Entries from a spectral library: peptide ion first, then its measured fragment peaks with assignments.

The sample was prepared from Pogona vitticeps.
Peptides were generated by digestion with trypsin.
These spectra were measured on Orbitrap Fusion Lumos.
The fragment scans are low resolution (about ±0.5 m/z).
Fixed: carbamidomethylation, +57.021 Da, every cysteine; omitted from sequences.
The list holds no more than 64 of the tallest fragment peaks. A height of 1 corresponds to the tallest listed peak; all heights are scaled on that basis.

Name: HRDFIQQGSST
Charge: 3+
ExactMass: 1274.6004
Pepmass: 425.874
peaks:
  - [157.19, 0.147]
  - [171.16, 0.393]
  - [175.21, 0.146]
  - [189.19, 0.154]
  - [207.23, 0.153, "y2"]
  - [240.23, 0.155]
  - [258.18, 0.136]
  - [272.28, 0.125]
  - [276.27, 0.128]
  - [278.74, 0.177, "b4(2+)"]
  - [321.26, 0.588]
  - [321.96, 0.172]
  - [335.41, 0.295, "b5(2+)"]
  - [343.64, 0.214]
  - [355.33, 0.117]
  - [373.33, 0.129]
  - [383.25, 0.136]
  - [385.40, 0.280]
  - [389.56, 0.257]
  - [398.00, 0.270]
  - [399.49, 1.000, "b6(2+)"]
  - [402.21, 0.156]
  - [407.96, 0.735]
  - [409.11, 0.272]
  - [410.36, 0.128]
  - [414.04, 0.278]
  - [417.55, 0.156]
  - [419.66, 0.228]
  - [420.64, 0.158]
  - [440.96, 0.125]
  - [449.34, 0.137]
  - [454.95, 0.199]
  - [463.46, 0.508, "b7(2+)"]
  - [469.07, 0.133]
  - [473.29, 0.176]
  - [483.31, 0.323]
  - [488.30, 0.170]
  - [492.13, 0.565, "b8(2+)"]
  - [500.03, 0.132]
  - [504.17, 0.152]
  - [506.31, 0.171]
  - [508.92, 0.275]
  - [512.79, 0.166]
  - [517.55, 0.238]
  - [526.48, 0.346, "b9-H2O(2+)"]
  - [528.33, 0.138]
  - [535.49, 0.181, "b9(2+)"]
  - [543.59, 0.119]
  - [546.20, 0.118]
  - [551.58, 0.247]
  - [552.39, 0.744]
  - [556.32, 0.415, "b4"]
  - [569.49, 0.113]
  - [573.48, 0.192]
  - [587.44, 0.165]
  - [589.74, 0.118]
  - [595.97, 0.384]
  - [641.41, 0.299]
  - [649.42, 0.142]
  - [667.54, 0.251]
  - [669.43, 0.651, "b5"]
  - [715.44, 0.126]
  - [769.43, 0.125]
  - [797.43, 0.681, "b6"]
ID confidence: very strong